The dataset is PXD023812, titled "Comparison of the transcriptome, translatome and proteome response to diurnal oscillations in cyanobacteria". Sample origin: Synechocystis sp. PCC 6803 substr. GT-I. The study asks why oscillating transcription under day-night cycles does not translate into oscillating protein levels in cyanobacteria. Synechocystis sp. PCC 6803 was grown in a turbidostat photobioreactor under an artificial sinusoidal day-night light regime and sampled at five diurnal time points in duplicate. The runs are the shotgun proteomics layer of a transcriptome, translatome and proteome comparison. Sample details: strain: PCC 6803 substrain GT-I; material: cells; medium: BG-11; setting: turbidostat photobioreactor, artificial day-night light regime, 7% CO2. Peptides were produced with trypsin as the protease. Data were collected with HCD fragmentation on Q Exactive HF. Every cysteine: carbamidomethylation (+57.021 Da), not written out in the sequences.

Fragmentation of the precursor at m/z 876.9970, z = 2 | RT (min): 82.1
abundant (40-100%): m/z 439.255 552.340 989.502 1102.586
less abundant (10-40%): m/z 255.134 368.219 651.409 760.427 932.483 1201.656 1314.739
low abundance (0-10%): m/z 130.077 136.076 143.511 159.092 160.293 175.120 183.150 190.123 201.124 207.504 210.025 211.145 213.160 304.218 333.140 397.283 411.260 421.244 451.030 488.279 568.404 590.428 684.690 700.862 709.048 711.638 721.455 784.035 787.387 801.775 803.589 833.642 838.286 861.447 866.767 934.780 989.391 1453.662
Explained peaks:
175.120 y1 +R
760.427 y8
932.483 y10 +GD
989.502 y11 +G
1102.586 y12 +L
1201.656 y13 +V
1314.739 y14 +L
255.134 b2 +[+26.0157]-ID
368.219 b3 +L
439.255 b4 +A
552.340 b5 +L
651.409 b6 +V
421.244 b4-H2O
411.260 a4
213.160 internal LV
397.283 internal LALV
Interpretation: [+26.0157]-IDLALVLGGDGTTLAAAR
Est. probability: 0.90
Next best: none
PTMs: an acetaldehyde adduct on the N-terminus; Calculated mass: 1751.9781 Da; Organism: Synechocystis sp.; Order taken from the database: I1-D2, G9-D10, G11-A17